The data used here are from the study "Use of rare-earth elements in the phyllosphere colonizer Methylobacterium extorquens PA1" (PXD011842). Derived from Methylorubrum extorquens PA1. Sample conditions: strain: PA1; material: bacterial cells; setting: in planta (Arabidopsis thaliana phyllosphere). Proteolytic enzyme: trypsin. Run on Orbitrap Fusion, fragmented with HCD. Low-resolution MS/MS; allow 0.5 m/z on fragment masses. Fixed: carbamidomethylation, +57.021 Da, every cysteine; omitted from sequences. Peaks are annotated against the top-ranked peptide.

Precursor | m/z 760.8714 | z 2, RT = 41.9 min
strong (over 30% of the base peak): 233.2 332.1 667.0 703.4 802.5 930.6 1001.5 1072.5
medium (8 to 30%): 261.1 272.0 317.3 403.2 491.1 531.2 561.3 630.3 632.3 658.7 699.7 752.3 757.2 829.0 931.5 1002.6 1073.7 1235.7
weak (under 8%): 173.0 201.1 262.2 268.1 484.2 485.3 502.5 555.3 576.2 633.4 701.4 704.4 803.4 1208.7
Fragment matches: 317.3 y3 +AAR, 561.3 y5 +ED, 632.3 y6 +A, 703.4 y7 +A, 802.5 y8 +V, 930.6 y9 +Q, 1001.5 y10 +A, 1072.5 y11 +A, 1235.7 y12 +Y, 667.0 y13^2 +P, 268.1 b3-18, 701.4 b7-18, 633.4 y6+i, 704.4 y7+i, 803.4 y8+i, 931.5 y9+i, 1002.6 y10+i, 1073.7 y11+i
First choice: STPYAAQVAAEDAAR [almost certain, 99%]
PTMs: none
Chemical formula: C64H101N19O24
Precursor error: +1.0 ppm
Cleavages seen: 10 of 14
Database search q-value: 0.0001
Protein's organism: Methylorubrum extorquens
Observed mass: 1519.728 Da